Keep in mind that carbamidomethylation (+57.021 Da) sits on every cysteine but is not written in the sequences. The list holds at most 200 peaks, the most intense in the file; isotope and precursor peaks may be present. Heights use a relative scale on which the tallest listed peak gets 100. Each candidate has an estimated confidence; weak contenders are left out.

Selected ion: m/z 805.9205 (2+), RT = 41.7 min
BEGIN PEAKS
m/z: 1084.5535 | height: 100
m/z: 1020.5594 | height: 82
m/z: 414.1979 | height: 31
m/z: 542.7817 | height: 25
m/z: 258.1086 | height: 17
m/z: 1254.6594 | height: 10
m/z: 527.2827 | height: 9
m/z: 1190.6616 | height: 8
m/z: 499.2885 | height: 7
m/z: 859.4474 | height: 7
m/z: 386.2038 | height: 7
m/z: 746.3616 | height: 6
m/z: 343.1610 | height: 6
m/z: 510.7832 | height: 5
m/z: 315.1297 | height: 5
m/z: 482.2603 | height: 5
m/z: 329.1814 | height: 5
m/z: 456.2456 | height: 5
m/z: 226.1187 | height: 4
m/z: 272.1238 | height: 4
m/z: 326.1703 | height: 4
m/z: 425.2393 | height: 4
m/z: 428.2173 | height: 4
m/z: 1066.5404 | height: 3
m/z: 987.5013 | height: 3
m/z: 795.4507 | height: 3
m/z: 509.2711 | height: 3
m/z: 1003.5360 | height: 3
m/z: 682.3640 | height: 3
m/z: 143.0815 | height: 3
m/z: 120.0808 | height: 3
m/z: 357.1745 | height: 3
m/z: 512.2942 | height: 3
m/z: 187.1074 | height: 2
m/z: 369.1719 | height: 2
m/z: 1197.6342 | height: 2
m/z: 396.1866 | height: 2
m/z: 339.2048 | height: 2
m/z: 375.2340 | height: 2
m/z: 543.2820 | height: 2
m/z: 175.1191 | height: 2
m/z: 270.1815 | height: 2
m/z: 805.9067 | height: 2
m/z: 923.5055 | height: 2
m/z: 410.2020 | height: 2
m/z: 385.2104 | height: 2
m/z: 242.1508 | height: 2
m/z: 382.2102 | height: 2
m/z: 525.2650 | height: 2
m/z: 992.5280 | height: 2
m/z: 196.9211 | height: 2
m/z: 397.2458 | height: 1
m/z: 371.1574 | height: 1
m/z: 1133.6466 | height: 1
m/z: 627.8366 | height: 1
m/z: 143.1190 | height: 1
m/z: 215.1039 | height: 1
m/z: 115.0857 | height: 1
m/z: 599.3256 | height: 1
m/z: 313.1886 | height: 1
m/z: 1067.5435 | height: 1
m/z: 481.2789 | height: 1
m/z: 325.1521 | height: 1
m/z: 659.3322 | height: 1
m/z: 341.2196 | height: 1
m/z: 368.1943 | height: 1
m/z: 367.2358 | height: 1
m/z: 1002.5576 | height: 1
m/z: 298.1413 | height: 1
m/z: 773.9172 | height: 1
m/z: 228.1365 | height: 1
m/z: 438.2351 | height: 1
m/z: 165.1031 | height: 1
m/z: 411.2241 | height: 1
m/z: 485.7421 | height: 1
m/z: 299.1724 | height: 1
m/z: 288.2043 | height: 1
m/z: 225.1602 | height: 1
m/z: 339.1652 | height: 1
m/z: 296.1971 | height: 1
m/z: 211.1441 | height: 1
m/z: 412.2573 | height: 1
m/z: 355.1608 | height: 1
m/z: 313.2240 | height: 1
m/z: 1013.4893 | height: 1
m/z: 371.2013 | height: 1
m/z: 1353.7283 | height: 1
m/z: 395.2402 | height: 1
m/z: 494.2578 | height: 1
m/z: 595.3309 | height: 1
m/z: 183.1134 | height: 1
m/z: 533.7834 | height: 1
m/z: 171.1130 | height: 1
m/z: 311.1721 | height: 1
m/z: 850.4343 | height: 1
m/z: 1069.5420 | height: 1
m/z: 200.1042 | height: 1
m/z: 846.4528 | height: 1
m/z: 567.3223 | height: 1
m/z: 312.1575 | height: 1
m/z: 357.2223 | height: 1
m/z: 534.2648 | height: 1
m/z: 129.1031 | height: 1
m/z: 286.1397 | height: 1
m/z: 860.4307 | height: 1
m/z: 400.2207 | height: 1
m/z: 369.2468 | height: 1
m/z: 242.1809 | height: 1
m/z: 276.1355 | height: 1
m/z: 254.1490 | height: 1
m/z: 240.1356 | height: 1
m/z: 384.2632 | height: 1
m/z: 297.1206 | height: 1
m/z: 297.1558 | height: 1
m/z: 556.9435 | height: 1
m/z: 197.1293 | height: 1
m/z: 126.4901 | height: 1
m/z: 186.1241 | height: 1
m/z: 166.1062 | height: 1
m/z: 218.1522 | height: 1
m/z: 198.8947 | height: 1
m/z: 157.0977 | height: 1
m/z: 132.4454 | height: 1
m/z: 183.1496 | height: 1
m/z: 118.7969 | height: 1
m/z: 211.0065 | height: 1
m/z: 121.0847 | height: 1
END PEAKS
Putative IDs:
1. AVDAGDEAPVQQVLAK	60%
Fragment assignments: 129.1031 = y1-H2O+, 143.1190 = a2+, 171.1130 = b2+, 218.1522 = y2+, 286.1397 = b3+, 313.2240 = y3-H2O+, 329.1814 = a4+, 339.1652 = b4-H2O+, 357.1745 = b4+, 386.2038 = a5+, 396.1866 = b5-H2O+, 414.1979 = b5+, 599.3256 = y11++, 627.8366 = y12++, 1197.6342 = y11+, 1254.6594 = y12+

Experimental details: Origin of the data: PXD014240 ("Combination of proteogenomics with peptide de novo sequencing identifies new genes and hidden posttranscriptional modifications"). The material is from Sordaria macrospora. Proteolysis was carried out with trypsin.